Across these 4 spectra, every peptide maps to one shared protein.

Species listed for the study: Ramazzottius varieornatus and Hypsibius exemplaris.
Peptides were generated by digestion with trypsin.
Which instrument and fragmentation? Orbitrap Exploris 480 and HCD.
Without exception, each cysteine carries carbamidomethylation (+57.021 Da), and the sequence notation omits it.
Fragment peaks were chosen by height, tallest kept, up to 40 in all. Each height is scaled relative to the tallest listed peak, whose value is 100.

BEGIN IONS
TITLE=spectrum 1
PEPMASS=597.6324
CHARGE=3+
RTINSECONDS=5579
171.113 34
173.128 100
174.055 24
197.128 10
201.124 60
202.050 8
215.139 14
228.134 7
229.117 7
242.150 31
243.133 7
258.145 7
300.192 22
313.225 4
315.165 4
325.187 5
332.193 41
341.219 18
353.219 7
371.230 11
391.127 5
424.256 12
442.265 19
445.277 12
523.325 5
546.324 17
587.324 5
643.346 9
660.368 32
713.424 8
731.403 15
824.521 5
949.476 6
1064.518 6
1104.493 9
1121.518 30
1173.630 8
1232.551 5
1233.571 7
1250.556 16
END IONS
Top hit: SIVAAVEGDW(diox)ANTIGQK
How sure: 0.90
Could also be: none found
Annotated peaks: int. VA at 171.113, a2 at 173.128, int. TI-H2O at 197.128, b2 at 201.124, int. TI at 215.139, int. VE at 229.117, int. VAA at 242.150, y2-NH3 at 258.145, b3 at 300.192, y3-NH3 at 315.165, y3 at 332.193, int. VAAV at 341.219, b4-H2O at 353.219, b4 at 371.230, int. GDW(diox) at 391.127, b5-H2O at 424.256, b5 at 442.265, y4 at 445.277, b6-H2O at 523.325, y5 at 546.324, y6-NH3 at 643.346, y6 at 660.368, y7 at 731.403, y8 at 949.476, y10-NH3 at 1104.493, y10 at 1121.518, y11-H2O at 1232.551, y11 at 1250.556

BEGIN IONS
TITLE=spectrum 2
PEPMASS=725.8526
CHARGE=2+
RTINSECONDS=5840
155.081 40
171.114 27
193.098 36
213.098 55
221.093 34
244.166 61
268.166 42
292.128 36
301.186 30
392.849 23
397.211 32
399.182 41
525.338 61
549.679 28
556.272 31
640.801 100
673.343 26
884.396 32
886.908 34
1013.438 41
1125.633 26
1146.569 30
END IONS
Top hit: GLPGIENELEWHG
How sure: 0.99
Could also be: none found
Annotated peaks: b2 at 171.114, y2 at 213.098, b3 at 268.166, int. PGIE at 397.211, y3 at 399.182, y11²⁺ at 640.801, y7 at 884.396, y8 at 1013.438

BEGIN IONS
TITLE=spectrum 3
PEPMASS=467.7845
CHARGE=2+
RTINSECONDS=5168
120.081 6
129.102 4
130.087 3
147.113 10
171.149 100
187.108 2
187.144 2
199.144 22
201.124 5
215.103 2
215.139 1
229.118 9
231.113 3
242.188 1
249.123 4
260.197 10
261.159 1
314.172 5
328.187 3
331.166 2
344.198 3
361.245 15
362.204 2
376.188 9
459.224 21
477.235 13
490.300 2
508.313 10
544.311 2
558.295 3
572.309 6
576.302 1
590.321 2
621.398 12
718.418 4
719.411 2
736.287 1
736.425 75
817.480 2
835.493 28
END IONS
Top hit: VVDLFTIK
How sure: 0.99
Could also be: none found
Annotated peaks: imm. F at 120.081, y1-H2O at 129.102, y1-NH3 at 130.087, y1 at 147.113, a2 at 171.149, int. VD-CO at 187.108, int. TI-CO at 187.144, b2 at 199.144, int. DL-CO at 201.124, int. VD at 215.103, int. TI at 215.139, int. DL at 229.118, int. FT-H2O at 231.113, y2-H2O at 242.188, int. FT at 249.123, y2 at 260.197, int. LF at 261.159, b3 at 314.172, int. VDL at 328.187, y3 at 361.245, int. DLF at 376.188, int. DLFT at 477.235, y4-H2O at 490.300, y4 at 508.313, y5 at 621.398, y6-H2O at 718.418, y6 at 736.425, y7-H2O at 817.480, y7 at 835.493

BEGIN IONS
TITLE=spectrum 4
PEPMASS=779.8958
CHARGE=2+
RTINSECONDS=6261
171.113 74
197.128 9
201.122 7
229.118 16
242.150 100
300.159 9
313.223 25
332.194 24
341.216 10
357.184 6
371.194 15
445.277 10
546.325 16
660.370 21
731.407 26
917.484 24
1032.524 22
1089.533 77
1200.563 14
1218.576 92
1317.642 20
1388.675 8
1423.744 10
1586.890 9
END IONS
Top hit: VAAVEGDWANTIGQK
How sure: 0.99
Could also be: none found
Annotated peaks: b2 at 171.113, int. VE-CO at 201.122, int. VE at 229.118, b3 at 242.150, a4 at 313.223, y3 at 332.194, b4 at 341.216, int. AAVE at 371.194, y4 at 445.277, y5 at 546.325, y6 at 660.370, y7 at 731.407, y8 at 917.484, y10 at 1089.533, y11-H2O at 1200.563, y11 at 1218.576, y12 at 1317.642, y13 at 1388.675

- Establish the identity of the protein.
  transketolase (RvY_05085-1, A0A1D1V0K1, Ramazzottius varieornatus).

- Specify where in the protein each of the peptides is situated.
  GLPGIENELEWHG (256-268), VVDLFTIK (542-549), SIVAAVEGDWANTIGQK (622-638), VAAVEGDWANTIGQK (624-638).

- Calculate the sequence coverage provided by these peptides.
  38 of 638 residues covered (6%).